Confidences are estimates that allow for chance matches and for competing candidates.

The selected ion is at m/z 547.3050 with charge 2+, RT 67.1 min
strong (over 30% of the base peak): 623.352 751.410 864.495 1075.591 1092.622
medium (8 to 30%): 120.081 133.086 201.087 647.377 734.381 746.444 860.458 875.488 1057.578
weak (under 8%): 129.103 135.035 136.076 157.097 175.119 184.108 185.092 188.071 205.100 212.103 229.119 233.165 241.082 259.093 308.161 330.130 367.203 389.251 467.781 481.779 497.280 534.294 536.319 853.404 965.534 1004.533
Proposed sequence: QTIQSFTLR
Chance of being right: 99%
Modified residues: none | Monoisotopic mass: 1092.5928 Da | Error: +2.5 ppm | Bonds covered: 7 of 8 | Protein match: Neuroepithelial cell-transforming gene 1 protein (NET1, Q7Z628) | Residues: 118-126 | Species: Homo sapiens | Measured neutral mass: 1092.595 Da
Peak identities:
y5: 623.352
y7: 864.495
y6: 751.410
F immonium: 120.081
y6-NH3: 734.381
y4: 536.319
y8: 965.534
b2-H2O: 212.103
y3: 389.251
y6-H2O^2: 367.203
y1: 175.119

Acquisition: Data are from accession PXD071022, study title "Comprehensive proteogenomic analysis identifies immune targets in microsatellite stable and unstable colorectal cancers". Organism(s): Homo sapiens. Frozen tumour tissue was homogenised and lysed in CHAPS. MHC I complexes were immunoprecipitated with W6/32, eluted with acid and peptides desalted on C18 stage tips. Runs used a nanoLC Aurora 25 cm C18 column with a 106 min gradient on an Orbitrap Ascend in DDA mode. The peptides were not produced by a protease digestion step. Measurements were performed with Orbitrap Ascend as the instrument.